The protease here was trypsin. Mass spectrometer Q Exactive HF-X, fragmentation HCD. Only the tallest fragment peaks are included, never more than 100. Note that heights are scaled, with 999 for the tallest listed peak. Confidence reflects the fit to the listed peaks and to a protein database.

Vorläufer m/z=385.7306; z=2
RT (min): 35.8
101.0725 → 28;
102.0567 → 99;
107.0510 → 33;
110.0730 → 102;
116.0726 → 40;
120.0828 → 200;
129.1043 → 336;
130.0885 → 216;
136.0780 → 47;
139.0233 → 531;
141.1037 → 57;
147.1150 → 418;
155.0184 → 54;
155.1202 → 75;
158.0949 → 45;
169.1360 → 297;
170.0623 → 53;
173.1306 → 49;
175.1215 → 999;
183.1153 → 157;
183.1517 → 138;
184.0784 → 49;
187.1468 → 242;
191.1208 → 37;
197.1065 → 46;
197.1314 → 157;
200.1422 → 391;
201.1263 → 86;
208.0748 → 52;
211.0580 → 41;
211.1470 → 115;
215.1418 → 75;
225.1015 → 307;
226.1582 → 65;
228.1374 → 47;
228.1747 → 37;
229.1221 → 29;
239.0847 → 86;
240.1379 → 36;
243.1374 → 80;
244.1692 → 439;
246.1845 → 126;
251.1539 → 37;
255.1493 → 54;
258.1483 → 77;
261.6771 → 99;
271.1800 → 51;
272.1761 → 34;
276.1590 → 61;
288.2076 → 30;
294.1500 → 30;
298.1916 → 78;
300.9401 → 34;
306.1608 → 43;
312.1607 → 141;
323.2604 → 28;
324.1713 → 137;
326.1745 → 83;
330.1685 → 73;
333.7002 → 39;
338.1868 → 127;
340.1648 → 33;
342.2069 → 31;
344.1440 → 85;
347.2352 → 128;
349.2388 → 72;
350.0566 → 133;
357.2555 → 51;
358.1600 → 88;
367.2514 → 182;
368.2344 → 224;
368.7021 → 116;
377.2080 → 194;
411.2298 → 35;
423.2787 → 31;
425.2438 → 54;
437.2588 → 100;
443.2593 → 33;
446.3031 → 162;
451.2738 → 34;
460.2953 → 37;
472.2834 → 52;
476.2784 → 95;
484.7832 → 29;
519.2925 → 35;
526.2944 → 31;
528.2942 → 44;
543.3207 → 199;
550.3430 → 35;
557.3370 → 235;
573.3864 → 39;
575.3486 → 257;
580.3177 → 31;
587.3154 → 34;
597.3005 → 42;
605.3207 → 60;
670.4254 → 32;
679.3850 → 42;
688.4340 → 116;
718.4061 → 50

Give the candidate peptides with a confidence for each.
NIADIPK 98%

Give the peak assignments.
y1-H2O+ 129.1043
y1-NH3+ 130.0885
y1+ 147.1150
a2+ 200.1422
y2-H2O+ 226.1582
b2+ 228.1374
y2+ 244.1692
a3+ 271.1800
y3+ 357.2555
y4+ 472.2834
y5-NH3+ 526.2944
y5+ 543.3207
Another precursor seems to contribute: VSHLIEVTEK (3+), giving y2+ 276.1590, b3+ 324.1713, y3+ 377.2080, b4+ 437.2588, y4+ 476.2784, b5+ 550.3430, y5+ 605.3207, b6+ 679.3850, y6+ 718.4061